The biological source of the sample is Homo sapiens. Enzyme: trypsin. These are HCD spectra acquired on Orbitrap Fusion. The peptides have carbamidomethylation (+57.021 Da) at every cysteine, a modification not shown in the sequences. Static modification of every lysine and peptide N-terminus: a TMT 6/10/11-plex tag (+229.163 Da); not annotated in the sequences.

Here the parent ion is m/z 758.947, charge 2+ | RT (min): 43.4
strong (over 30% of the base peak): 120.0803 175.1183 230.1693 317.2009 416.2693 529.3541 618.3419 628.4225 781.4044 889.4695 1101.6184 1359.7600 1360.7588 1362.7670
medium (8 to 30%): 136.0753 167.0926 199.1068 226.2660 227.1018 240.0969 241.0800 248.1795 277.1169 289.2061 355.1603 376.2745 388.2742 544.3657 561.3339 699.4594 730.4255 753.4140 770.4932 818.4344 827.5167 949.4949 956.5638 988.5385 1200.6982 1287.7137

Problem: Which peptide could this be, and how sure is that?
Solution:
#1 SVLVAAGETATLR (very strong, 99%)

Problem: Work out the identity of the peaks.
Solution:
cleaved tag 230.1693
y1+ 175.1183
b3+ 529.3541
b1+ 317.2009
b2+ 416.2693
b4+ 628.4225
y9+ 889.4695
y11+ 1101.6184
y10+ 988.5385
b5+ 699.4594
a2+ 388.2742
y5+ 561.3339
b6+ 770.4932
y8+ 818.4344
y12+ 1200.6982
a1+ 289.2061
b8+ 956.5638
b7+ 827.5167

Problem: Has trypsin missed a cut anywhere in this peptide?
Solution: The peptide contains none.

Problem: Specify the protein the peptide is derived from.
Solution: Tyrosine-protein phosphatase non-receptor type substrate 1 (SIRPA, P78324), residues 42 to 54.

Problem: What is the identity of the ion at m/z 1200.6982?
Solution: For m/z 1200.6982, the assignment is y12+: the last 12 residues (VLVAAGETATLR), charge 1+.

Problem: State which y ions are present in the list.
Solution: y1, y5, y8, y9, y10, y11 and y12.